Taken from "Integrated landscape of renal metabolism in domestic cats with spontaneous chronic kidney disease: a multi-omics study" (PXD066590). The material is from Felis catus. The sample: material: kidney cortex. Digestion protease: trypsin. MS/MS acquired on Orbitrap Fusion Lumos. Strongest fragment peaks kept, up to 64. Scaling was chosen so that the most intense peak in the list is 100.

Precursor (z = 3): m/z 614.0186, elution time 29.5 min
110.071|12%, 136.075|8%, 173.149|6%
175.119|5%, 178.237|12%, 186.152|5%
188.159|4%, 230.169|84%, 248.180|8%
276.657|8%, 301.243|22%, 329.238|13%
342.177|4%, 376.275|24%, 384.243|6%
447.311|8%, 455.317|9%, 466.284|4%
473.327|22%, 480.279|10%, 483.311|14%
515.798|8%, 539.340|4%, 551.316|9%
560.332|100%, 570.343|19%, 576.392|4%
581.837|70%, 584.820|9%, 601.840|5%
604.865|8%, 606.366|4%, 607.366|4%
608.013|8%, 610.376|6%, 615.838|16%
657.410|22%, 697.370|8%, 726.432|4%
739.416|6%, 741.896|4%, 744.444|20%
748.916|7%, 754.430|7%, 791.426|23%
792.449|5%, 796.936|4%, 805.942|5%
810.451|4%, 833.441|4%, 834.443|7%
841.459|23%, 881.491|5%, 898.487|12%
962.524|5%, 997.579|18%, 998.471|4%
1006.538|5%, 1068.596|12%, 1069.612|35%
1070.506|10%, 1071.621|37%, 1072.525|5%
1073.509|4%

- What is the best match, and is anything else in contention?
  [TMT6plex]-NK[TMT6plex]EEAAEYAK[TMT6plex]
Reliability: 99%

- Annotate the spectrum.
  [(136.075, "Imm-Y"), (230.169, "whole tag"), (376.275, "y1"), (447.311, "y2"), (480.279, "b4^2"), (515.798, "b5^2"), (551.316, "b6^2"), (608.013, "prec-18^3"), (610.376, "y3"), (615.838, "b7^2"), (697.370, "b8^2"), (739.416, "y4"), (748.916, "y9^2"), (792.449, "y5-18"), (810.451, "y5"), (881.491, "y6")]

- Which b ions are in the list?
  b4, b5, b6, b7 and b8.